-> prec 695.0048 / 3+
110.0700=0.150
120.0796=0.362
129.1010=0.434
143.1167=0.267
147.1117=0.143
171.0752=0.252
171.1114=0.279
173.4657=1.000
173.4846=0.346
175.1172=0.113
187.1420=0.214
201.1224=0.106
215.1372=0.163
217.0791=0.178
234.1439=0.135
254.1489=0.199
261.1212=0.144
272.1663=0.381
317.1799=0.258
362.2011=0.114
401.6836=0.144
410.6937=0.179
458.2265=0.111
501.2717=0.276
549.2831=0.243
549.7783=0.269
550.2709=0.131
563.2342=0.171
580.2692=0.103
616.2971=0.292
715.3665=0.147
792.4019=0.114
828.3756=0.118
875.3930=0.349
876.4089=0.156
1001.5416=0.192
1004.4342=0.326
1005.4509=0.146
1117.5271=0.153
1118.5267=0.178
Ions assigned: y1 +K = 147.1117; y2 +S = 234.1439; y3 +Q = 362.2011; b5 = 563.2342; b7++ +KE = 410.6937; y1-H2O = 129.1010; b7-H2O++ = 401.6836
Proposed sequence: GRMSMKEVDEQMLSVQSK (very likely, 90%)
Formula: C84H147N25O30S3; Calculated mass: 2081.9908 Da; Bond coverage: 5 of 17; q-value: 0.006; Protein's organism: Homo sapiens

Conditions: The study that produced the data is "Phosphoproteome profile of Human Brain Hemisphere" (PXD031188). The specimen is from Homo sapiens. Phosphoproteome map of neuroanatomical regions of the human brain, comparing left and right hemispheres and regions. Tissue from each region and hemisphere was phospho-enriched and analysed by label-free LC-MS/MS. Recorded for this sample: material: brain, cerebellar vermis; hemisphere: left; extract: TiO2 phosphopeptide enrichment. Proteolytic enzyme: trypsin. MS2 spectra: HCD, acquired on Orbitrap Fusion.